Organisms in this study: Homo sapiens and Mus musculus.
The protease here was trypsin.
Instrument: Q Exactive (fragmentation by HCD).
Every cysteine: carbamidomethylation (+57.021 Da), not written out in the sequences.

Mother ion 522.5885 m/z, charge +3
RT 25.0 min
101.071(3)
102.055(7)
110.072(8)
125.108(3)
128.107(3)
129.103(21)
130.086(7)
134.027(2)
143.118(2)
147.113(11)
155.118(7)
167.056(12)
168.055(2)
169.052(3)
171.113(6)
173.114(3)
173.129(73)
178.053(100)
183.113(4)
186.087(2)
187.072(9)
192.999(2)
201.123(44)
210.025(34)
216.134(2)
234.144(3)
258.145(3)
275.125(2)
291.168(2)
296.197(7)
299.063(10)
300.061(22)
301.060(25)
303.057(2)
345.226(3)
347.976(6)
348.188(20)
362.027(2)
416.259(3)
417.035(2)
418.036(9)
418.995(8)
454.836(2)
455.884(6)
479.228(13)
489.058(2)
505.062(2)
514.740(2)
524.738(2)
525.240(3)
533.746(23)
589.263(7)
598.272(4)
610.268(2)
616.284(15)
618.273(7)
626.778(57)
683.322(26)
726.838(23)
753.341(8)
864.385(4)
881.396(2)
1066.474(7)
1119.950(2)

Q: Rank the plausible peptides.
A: LSIGEGQQHHMGGSK, confident

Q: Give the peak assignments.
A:
173.13 → a2
626.78 → y12++
201.12 → b2
683.32 → y13++
726.84 → y14++
533.75 → y10++
129.10 → y1-H2O
348.19 → y4
616.28 → y6
479.23 → y5
147.11 → y1
187.07 → internal GE
753.34 → y7
110.07 → Imm-H
102.06 → Imm-E
589.26 → y11-H2O++
618.27 → y12-NH3++
296.20 → b3-H2O
130.09 → y1-NH3
1066.47 → y10
171.11 → internal IG
455.88 → y13+++
598.27 → y11++
183.11 → b2-H2O
864.39 → y8-NH3
258.15 → internal SIG
101.07 → Imm-Q
525.24 → y10-NH3++
234.14 → y2
186.09 → internal GQ
881.40 → y8
524.74 → y10-H2O++
143.12 → internal IG-CO
291.17 → y3
216.13 → y2-H2O
275.13 → internal HH